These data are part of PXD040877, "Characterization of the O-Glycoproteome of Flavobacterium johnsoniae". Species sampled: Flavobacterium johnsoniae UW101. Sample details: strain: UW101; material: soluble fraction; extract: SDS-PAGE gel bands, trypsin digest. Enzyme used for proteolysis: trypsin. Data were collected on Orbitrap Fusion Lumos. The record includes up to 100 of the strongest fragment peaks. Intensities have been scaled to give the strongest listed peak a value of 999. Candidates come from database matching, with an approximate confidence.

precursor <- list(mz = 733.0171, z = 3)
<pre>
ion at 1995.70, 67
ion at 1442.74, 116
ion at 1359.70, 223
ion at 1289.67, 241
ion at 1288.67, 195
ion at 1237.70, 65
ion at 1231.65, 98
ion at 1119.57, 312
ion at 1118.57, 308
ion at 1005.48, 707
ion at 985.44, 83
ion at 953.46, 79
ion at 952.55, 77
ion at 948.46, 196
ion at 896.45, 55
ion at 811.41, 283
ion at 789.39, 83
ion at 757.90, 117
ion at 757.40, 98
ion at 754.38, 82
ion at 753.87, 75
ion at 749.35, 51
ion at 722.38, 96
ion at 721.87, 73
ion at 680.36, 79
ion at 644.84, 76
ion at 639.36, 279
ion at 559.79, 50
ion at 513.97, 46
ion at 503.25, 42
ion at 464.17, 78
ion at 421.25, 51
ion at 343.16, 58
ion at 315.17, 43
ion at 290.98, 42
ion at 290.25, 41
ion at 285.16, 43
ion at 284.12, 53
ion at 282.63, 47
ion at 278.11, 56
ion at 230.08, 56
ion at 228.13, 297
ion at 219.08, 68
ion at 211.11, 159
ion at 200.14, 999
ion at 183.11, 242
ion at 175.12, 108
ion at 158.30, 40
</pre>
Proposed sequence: NLDGGYAM[+15.9949]AGLLGHGDAFVFR 99%
Mods: oxidation on M8
Molecular formula: C98H145N27O29S
Monoisotopic mass: 2196.0422 Da
Precursor mass error: -5.8 ppm
Source protein: Amidophosphoribosyltransferase (Fjoh_1130, A5FKV7)
Position in protein: 232-252
Organism: Flavobacterium johnsoniae
Residues the ladder does not order: N1-L2, G4-Y6, A17-F18, V19-F20
Ion assignments:
- 175.12: y1+
- 200.14: a2+
- 211.11: b2-NH3+
- 219.08: int AM[+15.9949]
- 228.13: b2+
- 230.08: int DGG
- 278.11: int GGY
- 315.17: a3+
- 343.16: b3+
- 421.25: y3+
- 503.25: y9++
- 559.79: y10++
- 639.36: y5+
- 644.84: y12++
- 680.36: y13++
- 721.87: y14-CH4SO++
- 722.38: y14-CH4SO++ 13C
- 753.87: y14++
- 754.38: y6+
- 757.40: y15-CH4SO++
- 757.90: y15-CH4SO++ 13C
- 789.39: y15++
- 811.41: y7+
- 948.46: y8+
- 1005.48: y9+
- 1118.57: y10+
- 1119.57: y10+ 13C
- 1231.65: y11+
- 1288.67: y12+
- 1289.67: y12+ 13C
- 1359.70: y13+
- 1442.74: y14-CH4SO+